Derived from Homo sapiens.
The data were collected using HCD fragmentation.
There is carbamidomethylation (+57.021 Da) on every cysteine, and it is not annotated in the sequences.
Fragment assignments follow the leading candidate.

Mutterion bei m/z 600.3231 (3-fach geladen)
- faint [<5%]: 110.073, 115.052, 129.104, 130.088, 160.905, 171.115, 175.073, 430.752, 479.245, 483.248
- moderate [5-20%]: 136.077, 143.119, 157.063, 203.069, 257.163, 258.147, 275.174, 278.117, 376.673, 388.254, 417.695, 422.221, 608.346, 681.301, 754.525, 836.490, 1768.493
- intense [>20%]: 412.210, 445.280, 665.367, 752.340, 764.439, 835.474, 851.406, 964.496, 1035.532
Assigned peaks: 110.07 is immonium H | 129.10 is y1-H2O | 130.09 is y1-NH3 | 136.08 is immonium Y | 143.12 is AV-CO internal | 171.12 is AV internal | 175.07 is a2 | 203.07 is b2 | 257.16 is y2-H2O | 258.15 is y2-NH3 | 275.17 is y2 | 278.12 is GYG internal | 376.67 is b7 2+ | 417.70 is b8-NH3 2+ | 422.22 is NHAV internal | 445.28 is y4 | 608.35 is y5 | 665.37 is y6 | 681.30 is b6 | 752.34 is b7 | 764.44 is y7 | 835.47 is y8 | 851.41 is b8 | 964.50 is b9 | 1035.53 is b10
Best candidate: SDNLNHAVLAVGYGIQK
P(correct): 99%
Mods: none | Monoisotopic mass: 1797.9373 Da | Bonds covered: 10 of 16 | Source protein: Cathepsin K (CTSK, P43235) | Position in protein: 271-287 | Observed mass: 1797.947 Da